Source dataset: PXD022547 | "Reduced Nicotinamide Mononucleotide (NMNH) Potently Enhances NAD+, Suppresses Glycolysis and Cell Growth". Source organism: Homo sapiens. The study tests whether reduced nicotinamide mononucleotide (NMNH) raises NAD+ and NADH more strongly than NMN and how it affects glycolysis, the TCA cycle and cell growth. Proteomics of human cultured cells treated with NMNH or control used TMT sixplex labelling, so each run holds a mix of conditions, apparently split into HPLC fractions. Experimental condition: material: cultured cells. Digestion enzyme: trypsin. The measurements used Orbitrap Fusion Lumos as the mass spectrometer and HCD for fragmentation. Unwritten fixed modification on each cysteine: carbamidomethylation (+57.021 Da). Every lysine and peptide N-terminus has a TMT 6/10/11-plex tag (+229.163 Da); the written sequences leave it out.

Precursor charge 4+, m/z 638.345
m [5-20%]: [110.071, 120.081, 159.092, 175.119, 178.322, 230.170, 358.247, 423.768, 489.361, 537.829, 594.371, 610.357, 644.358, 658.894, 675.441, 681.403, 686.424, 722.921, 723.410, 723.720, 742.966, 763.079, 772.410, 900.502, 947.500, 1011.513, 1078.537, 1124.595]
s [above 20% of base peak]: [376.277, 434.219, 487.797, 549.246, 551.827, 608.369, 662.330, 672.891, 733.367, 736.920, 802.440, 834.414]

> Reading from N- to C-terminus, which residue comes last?
The residue is arginine (R).

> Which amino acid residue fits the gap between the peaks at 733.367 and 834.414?
Taking the difference yields 101.047, in agreement with threonine (T), residue mass 101.048.

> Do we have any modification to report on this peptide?
No reportable modification.

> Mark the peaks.
175.119 y1 +R
434.219 y3 +QM
549.246 y4 +D
662.330 y5 +L
733.367 y6 +A
834.414 y7 +T
947.500 y8 +L
1078.537 y9 +M
358.247 b2^2 +QK
423.768 b3^2 +M
487.797 b4^2 +Q
551.827 b5^2 +Q
608.369 b6^2 +L
672.891 b7^2 +E
736.920 b8^2 +Q
802.440 b9^2 +M
900.502 b11-H2O^2
230.170 tag ion

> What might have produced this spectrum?
QKMQQLEQMLTALDQMR
Est. probability: 99%

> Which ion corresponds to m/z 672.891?
m/z: 672.891 | Ion: b7^2 | Description: the first 7 residues (QKMQQLE), charge 2+